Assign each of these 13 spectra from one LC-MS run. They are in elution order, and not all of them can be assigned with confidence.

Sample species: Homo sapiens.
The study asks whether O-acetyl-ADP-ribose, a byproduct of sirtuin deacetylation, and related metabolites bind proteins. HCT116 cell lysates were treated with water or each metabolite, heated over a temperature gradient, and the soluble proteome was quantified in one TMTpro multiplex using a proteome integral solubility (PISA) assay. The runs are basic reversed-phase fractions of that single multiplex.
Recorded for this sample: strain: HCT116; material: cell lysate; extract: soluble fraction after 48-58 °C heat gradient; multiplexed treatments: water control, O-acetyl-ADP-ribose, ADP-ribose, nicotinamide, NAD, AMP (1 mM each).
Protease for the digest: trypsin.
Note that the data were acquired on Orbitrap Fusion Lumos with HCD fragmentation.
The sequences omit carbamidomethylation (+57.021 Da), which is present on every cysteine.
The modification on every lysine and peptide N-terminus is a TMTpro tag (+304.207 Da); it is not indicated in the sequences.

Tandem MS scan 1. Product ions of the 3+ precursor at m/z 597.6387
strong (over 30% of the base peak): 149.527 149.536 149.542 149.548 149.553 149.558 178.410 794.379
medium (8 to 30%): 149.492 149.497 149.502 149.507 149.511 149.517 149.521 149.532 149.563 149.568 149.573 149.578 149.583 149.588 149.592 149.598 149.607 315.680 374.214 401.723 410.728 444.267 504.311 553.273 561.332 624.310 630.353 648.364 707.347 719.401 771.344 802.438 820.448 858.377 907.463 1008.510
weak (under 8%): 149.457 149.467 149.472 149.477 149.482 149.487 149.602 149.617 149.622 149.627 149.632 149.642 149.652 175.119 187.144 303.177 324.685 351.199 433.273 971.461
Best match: AGAGSATLSM[+31.9898]AYAGAR
Confidence in the match: 0.90
Mass error: -0.6 ppm; Observed mass: 1789.894 Da
Interpreted peaks:
- 858.377: y(8)
- 648.364: b(5)
- 802.438: b(7)-H2O
- 719.401: b(6)
- 561.332: b(4)
- 820.448: b(7)
- 374.214: y(4)
- 630.353: b(5)-H2O
- 504.311: b(3)
- 771.344: y(7)
- 303.177: y(3)
- 971.461: y(9)
- 175.119: y(1)
- 433.273: b(2)

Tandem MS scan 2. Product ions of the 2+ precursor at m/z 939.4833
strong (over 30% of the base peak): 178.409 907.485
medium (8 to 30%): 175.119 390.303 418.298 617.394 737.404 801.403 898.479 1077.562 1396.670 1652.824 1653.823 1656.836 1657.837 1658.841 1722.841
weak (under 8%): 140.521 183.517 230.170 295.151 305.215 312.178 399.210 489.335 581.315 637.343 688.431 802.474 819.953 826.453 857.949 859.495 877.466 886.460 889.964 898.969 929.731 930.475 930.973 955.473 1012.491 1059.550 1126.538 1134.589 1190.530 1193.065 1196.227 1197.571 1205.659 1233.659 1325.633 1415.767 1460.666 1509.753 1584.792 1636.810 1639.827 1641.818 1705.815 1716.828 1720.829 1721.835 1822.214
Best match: LAQANGW[+31.9898]GVM[+15.9949]VSHR
Confidence in the match: 0.90
Mass error: -1.0 ppm; Observed mass: 1876.952 Da
Interpreted peaks:
- 907.485: parent-CH4SO++
- 418.298: b(1)
- 1077.562: b(7)
- 1396.670: y(13)-CH4SO
- 737.404: y(7)-CH4SO
- 617.394: b(3)
- 175.119: y(1)
- 390.303: a(1)
- 801.403: y(7)
- 489.335: b(2)
- 1325.633: y(12)-CH4SO
- 1197.571: y(11)-CH4SO
- 930.973: parent-NH3++
- 688.431: b(4)
- 1460.666: y(13)
- 305.215: tag ion
- 1126.538: y(10)-CH4SO
- 1205.659: a(9)
- 802.474: b(5)
- 1012.491: y(9)-CH4SO
- 581.315: y(5)-CH4SO
- 312.178: y(2)
- 1415.767: b(11)-CH4SO
- 859.495: b(6)
- 1233.659: b(9)
- 1134.589: b(8)
- 399.210: y(3)
- 955.473: y(8)-CH4SO
- 930.475: parent-H2O++
- 1190.530: y(10)
- 295.151: y(2)-NH3
- 1059.550: b(7)-H2O

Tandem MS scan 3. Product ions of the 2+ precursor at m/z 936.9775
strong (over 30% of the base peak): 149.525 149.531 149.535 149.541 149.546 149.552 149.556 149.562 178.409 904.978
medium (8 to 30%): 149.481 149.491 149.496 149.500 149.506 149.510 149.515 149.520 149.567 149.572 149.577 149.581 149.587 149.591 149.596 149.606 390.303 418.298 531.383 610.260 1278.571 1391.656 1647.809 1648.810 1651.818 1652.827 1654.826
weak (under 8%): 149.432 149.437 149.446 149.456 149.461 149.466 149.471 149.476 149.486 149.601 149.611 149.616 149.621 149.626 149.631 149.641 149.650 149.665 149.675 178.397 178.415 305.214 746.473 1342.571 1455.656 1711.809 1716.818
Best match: IISGAALM[+15.9949]ADSSCTR
Confidence in the match: 0.60
Runners-up: something unlisted - 0.40
Observed mass: 1871.940 Da
Interpreted peaks:
- 904.978: parent-CH4SO++
- 610.260: y(5)
- 418.298: b(1)
- 1391.656: y(14)-CH4SO
- 1278.571: y(13)-CH4SO
- 390.303: a(1)
- 531.383: b(2)
- 1455.656: y(14)
- 305.214: tag ion
- 1342.571: y(13)
- 746.473: b(5)

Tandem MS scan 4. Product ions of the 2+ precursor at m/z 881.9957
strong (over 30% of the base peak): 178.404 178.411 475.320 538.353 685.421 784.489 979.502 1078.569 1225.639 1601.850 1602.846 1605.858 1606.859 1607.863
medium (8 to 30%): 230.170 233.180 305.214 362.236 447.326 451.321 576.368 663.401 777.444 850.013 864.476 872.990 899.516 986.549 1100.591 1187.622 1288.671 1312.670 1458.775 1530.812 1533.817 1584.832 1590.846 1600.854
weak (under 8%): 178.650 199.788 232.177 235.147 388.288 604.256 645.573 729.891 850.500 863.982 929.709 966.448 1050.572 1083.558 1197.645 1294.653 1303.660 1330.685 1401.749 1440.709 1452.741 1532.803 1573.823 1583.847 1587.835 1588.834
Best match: GITSNSDVFSK
Confidence in the match: 0.99
Mass error: +0.6 ppm; Observed mass: 1761.977 Da
Interpreted peaks:
- 979.502: b(7)
- 1078.569: b(8)
- 538.353: y(2)
- 685.421: y(3)
- 784.489: y(4)
- 475.320: b(2)
- 1225.639: b(9)
- 451.321: y(1)
- 362.236: b(1)
- 1288.671: y(9)
- 872.990: parent-H2O++
- 576.368: b(3)
- 447.326: a(2)
- 305.214: tag ion
- 1187.622: y(8)
- 777.444: b(5)
- 986.549: y(6)
- 1312.670: b(10)
- 864.476: b(6)
- 1100.591: y(7)
- 899.516: y(5)
- 663.401: b(4)
- 1197.645: a(9)
- 1050.572: a(8)
- 1401.749: y(10)
- 1294.653: b(10)-H2O
- 1083.558: y(7)-NH3

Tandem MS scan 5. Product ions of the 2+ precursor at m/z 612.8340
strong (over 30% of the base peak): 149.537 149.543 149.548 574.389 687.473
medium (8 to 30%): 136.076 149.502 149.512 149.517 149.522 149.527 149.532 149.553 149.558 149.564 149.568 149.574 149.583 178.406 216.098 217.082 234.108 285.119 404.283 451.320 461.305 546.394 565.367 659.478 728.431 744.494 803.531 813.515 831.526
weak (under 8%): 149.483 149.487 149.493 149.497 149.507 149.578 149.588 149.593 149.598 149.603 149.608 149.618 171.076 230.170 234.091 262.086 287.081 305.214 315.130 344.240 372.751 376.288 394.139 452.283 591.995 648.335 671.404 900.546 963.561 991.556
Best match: VGLIGSCTN
Confidence in the match: 0.99
Mass error: +2.4 ppm; Observed mass: 1223.653 Da
Interpreted peaks:
- 574.389: b(3)
- 687.473: b(4)
- 234.108: y(2)
- 744.494: b(5)
- 461.305: b(2)
- 831.526: b(6)
- 404.283: b(1)
- 546.394: a(3)
- 813.515: b(6)-H2O
- 217.082: y(2)-NH3
- 803.531: a(6)
- 216.098: y(2)-H2O
- 659.478: a(4)
- 991.556: b(7)
- 305.214: tag ion
- 963.561: a(7)
- 394.139: y(3)
- 376.288: a(1)

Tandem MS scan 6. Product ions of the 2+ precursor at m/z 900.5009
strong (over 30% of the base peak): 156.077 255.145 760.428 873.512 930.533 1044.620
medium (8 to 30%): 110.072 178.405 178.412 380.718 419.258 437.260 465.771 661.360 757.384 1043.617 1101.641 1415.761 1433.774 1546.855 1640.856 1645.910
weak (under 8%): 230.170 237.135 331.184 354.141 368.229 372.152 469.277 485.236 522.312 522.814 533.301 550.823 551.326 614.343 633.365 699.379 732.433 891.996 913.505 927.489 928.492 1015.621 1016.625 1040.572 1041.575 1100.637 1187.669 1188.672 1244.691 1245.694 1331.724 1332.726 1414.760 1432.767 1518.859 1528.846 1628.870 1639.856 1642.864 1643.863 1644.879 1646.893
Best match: NNQVLGIGSGSTIVH
Confidence in the match: 0.99
Mass error: +0.6 ppm; Observed mass: 1798.987 Da
Interpreted peaks:
- 156.077: y(1)
- 760.428: b(4)
- 873.512: b(5)
- 255.145: y(2)
- 930.533: b(6)
- 1044.620: b(7) M+1
- 661.360: b(3)
- 1043.617: b(7)
- 110.072: immonium H
- 757.384: y(8)
- 419.258: b(1)
- 237.135: y(2)-H2O
- 1100.637: b(8)
- 533.301: b(2)
- 927.489: y(10)
- 368.229: y(3)
- 1016.625: a(7) M+1
- 1188.672: b(9) M+1
- 732.433: a(4)
- 1245.694: b(10) M+1
- 1015.621: a(7)
- 1432.767: b(12)
- 1187.669: b(9)
- 1414.760: b(12)-H2O
- 633.365: a(3)
- 1040.572: y(11)
- 1244.691: b(10)
- 1331.724: b(11)
- 469.277: y(4)
- 913.505: b(6)-NH3

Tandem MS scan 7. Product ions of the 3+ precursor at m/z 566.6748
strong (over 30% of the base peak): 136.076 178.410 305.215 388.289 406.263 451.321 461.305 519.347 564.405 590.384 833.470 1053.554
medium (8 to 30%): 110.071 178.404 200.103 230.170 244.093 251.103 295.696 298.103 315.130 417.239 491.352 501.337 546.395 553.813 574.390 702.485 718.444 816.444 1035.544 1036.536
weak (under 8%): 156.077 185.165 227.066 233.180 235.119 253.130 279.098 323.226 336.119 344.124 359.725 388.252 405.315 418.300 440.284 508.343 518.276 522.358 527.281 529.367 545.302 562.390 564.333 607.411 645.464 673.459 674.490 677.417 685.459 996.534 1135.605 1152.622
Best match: no reliable match
Observed mass: 1697.003 Da

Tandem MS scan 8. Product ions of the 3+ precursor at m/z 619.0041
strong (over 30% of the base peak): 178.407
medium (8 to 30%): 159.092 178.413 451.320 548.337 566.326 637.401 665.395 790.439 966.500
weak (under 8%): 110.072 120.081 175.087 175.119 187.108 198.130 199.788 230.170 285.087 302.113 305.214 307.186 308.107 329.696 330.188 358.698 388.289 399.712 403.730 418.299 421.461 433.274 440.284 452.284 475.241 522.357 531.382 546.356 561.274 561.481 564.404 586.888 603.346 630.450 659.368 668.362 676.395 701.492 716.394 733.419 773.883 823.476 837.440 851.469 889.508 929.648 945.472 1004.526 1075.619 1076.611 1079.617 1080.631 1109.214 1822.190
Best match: FNVWDVGGQD[-18.0106]K
Confidence in the match: 0.90
Mass error: -0.9 ppm; Observed mass: 1853.990 Da
Interpreted peaks:
- 665.395: b(3)
- 966.500: b(5)
- 790.439: y(5)
- 159.092: immonium W
- 548.337: y(2)
- 566.326: b(2)
- 451.320: y(1)
- 637.401: a(3)
- 733.419: y(4)
- 302.113: int(WD)
- 659.368: y(3)-NH3
- 305.214: tag ion
- 120.081: immonium F
- 889.508: y(6)
- 676.395: y(3)
- 358.698: y(4)-NH3++
- 330.188: y(3)-NH3++
- 716.394: y(4)-NH3
- 452.284: b(1)
- 329.696: y(3)-H2O++
- 1004.526: y(7)
- 823.476: a(4)
- 851.469: b(4)

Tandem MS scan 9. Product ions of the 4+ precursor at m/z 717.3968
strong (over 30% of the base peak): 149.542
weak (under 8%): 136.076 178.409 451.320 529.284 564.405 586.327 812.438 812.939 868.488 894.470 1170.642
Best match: SGDGVTHVIPVAEGYVIGSCIK
Confidence in the match: 0.90
Mass error: +0.9 ppm; Observed mass: 2865.558 Da
Interpreted peaks:
- 451.320: y(1)
- 812.939: b(14)++ M+1
- 812.438: b(14)++
- 136.076: immonium Y
- 564.405: y(2)
- 868.488: y(5)
- 1170.642: b(9)
- 529.284: b(8)++

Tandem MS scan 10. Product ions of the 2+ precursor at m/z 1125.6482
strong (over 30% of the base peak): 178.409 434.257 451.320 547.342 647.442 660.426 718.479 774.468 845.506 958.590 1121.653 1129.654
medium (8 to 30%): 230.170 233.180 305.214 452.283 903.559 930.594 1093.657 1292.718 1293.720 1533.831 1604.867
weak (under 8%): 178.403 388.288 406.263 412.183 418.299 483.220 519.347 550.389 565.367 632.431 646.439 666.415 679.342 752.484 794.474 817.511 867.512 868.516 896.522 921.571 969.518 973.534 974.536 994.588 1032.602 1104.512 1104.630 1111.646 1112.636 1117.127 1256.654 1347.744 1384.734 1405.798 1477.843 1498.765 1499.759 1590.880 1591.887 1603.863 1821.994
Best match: ELINALYPEGQAPVK
Confidence in the match: 0.99
Mass error: -4.4 ppm; Observed mass: 2249.282 Da
Interpreted peaks:
- 647.442: y(3)
- 1129.654: y(8)
- 958.590: b(6)
- 451.320: y(1)
- 845.506: b(5)
- 1121.653: b(7)
- 434.257: b(1)
- 547.342: b(2)
- 660.426: b(3)
- 774.468: b(4)
- 718.479: y(4)
- 1293.720: y(9) M+1
- 903.559: y(6)
- 1292.718: y(9)
- 305.214: tag ion
- 1093.657: a(7)
- 930.594: a(6)
- 1604.867: b(12) M+1
- 550.389: y(2)
- 1591.887: y(12) M+1
- 817.511: a(5)
- 483.220: int(PEGQA)
- 1405.798: y(10)
- 412.183: int(PEGQ)
- 1603.863: b(12)
- 1112.636: y(8)-NH3
- 632.431: a(3)
- 519.347: a(2)
- 1590.880: y(12)
- 406.263: a(1)
- 1347.744: b(9)
- 1032.602: y(7)
- 1104.630: b(7)-NH3
- 1111.646: y(8)-H2O

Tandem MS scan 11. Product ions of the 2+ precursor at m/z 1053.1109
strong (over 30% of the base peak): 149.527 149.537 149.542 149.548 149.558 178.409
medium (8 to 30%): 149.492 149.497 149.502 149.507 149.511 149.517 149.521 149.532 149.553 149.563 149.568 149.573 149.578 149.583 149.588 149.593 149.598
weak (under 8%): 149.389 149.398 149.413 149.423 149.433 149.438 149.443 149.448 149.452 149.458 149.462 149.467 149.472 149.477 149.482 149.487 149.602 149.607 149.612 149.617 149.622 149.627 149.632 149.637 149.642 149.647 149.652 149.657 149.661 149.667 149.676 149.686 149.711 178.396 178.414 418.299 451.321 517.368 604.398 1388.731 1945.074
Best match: none found
Observed mass: 2104.207 Da

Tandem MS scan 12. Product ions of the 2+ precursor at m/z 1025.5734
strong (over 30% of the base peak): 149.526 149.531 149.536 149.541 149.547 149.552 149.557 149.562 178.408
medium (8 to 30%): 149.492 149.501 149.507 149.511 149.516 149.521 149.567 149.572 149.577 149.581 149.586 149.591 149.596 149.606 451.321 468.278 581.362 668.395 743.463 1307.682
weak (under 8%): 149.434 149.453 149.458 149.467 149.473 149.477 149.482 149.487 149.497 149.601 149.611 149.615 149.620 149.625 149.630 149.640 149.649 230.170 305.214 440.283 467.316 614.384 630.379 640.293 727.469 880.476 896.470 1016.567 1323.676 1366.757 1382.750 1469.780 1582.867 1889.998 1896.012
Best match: YISP[+15.9949]DQLADLYK
Confidence in the match: 0.35
Runners-up: something unlisted - 0.65
Observed mass: 2049.132 Da
Interpreted peaks:
- 668.395: b(3)
- 468.278: b(1)
- 581.362: b(2)
- 451.321: y(1)
- 1469.780: y(10)
- 1382.750: y(9)
- 1016.567: parent-H2O++
- 305.214: tag ion
- 440.283: a(1)
- 727.469: y(3)
- 1582.867: y(11)
- 1323.676: b(9)
- 896.470: b(5)
- 614.384: y(2)

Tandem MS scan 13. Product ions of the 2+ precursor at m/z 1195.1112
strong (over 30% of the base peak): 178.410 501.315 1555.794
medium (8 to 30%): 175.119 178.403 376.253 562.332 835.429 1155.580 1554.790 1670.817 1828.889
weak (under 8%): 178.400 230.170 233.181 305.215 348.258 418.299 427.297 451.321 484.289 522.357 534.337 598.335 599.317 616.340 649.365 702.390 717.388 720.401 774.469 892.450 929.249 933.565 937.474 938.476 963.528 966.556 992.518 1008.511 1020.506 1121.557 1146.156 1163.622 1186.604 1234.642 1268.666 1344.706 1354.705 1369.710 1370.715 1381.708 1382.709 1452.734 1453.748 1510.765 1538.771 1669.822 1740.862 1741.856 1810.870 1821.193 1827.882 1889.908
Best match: AWSADGQTLFAGYTDNLVR
Confidence in the match: 0.99
Mass error: +1.8 ppm; Observed mass: 2388.208 Da
Interpreted peaks:
- 1555.794: y(14) M+1
- 501.315: y(4)
- 376.253: b(1)
- 1554.790: y(14)
- 835.429: b(5)
- 562.332: b(2)
- 175.119: y(1)
- 1155.580: y(10)
- 1008.511: y(9)
- 649.365: b(3)
- 348.258: a(1)
- 1370.715: y(12) M+1
- 1186.604: parent-NH3++
- 1369.710: y(12)
- 938.476: y(8) M+1
- 1020.506: b(7)
- 305.215: tag ion
- 937.474: y(8)
- 1121.557: b(8)
- 1234.642: b(9)
- 1268.666: y(11)
- 1827.882: y(17)
- 1381.708: b(10)
- 484.289: y(4)-NH3
- 892.450: b(6)
- 1669.822: y(15)
- 717.388: y(6)
- 720.401: b(4)
- 534.337: a(2)
- 702.390: b(4)-H2O
- 1452.734: b(11)
- 599.317: y(5)-NH3
- 1740.862: y(16)
- 992.518: a(7)
- 1810.870: y(17)-NH3
- 616.340: y(5)
- 598.335: y(5)-H2O